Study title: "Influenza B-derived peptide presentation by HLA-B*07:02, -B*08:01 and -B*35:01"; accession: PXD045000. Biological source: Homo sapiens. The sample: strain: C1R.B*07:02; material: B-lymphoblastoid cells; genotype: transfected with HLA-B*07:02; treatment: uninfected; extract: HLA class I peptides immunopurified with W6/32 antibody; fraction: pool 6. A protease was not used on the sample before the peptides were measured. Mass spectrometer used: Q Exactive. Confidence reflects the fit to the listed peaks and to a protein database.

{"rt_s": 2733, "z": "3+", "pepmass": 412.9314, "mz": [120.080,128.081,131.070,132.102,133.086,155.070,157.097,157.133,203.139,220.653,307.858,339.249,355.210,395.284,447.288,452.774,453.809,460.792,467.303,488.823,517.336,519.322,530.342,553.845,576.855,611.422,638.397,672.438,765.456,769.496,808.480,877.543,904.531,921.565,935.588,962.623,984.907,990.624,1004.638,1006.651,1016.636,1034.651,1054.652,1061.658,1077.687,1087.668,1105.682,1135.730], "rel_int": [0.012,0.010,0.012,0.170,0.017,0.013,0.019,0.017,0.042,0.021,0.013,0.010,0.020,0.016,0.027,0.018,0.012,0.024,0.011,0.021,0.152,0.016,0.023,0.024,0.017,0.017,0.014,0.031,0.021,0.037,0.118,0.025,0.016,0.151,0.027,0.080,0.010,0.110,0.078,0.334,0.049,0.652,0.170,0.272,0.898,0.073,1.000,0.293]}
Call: TPRIPSRLLAI (0.99)
Mods: none
Calculated monoisotopic mass: 1235.7714 Da
Precursor mass error: +0.8 ppm
Explained intensity: 75%
Organism: Homo sapiens
Measured neutral mass: 1235.772 Da
What each peak is: {"132.102": "y1", "203.139": "y2", "355.210": "b3", "452.774": "b8-NH3^2", "638.397": "internal PSRLLA", "672.438": "y6", "769.496": "y7", "808.480": "b7", "904.531": "b8-NH3", "921.565": "b8", "1006.651": "a9", "1016.636": "b9-H2O", "1034.651": "b9", "1077.687": "a10", "1087.668": "b10-H2O", "1105.682": "b10", "1135.730": "y10"}